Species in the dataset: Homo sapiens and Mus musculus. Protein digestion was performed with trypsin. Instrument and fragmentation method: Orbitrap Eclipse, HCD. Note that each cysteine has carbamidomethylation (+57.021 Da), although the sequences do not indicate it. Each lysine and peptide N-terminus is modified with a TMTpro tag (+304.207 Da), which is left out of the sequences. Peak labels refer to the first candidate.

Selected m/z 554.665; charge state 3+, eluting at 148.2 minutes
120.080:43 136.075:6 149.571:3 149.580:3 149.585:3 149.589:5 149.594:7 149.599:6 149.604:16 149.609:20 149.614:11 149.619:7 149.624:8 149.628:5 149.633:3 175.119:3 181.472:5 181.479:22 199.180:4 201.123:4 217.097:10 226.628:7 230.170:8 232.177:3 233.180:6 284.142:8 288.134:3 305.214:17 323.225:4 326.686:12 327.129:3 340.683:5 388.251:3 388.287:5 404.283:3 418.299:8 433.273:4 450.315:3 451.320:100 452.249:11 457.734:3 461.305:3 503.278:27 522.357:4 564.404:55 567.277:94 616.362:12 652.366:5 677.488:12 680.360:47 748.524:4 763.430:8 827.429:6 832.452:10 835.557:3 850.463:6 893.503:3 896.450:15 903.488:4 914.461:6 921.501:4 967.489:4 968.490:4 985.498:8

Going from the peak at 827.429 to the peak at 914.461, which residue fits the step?
The separation is 87.032, consistent with serine (S) at residue mass 87.032.

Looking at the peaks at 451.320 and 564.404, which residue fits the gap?
The step is 113.084; leucine or isoleucine (L/I) has residue mass 113.084 and matches it.

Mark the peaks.
- 451.320: y1
- 564.404: y2
- 677.488: y3
- 748.524: y4
- 835.557: y5
- 452.249: b1
- 567.277: b2
- 680.360: b3
- 827.429: b4
- 914.461: b5
- 985.498: b6
- 503.278: b2-CH4SO
- 616.362: b3-CH4SO
- 763.430: b4-CH4SO
- 850.463: b5-CH4SO
- 896.450: b5-H2O
- 921.501: b6-CH4SO
- 967.489: b6-H2O
- 652.366: a3
- 120.080: imm(F)
- 305.214: intact tag
- 968.490: b6-H2O 13C

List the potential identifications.
M(ox)DLFSALIK - 99%

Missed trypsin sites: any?
Zero.

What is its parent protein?
(E3-independent) E2 ubiquitin-conjugating enzyme (UBE2O, Q9C0C9, Homo sapiens), residues 982 to 990 (not unique: other genes encoding it, 1).

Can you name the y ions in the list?
y1, y2, y3, y4 and y5.

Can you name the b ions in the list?
b1, b2, b3, b4, b5 and b6.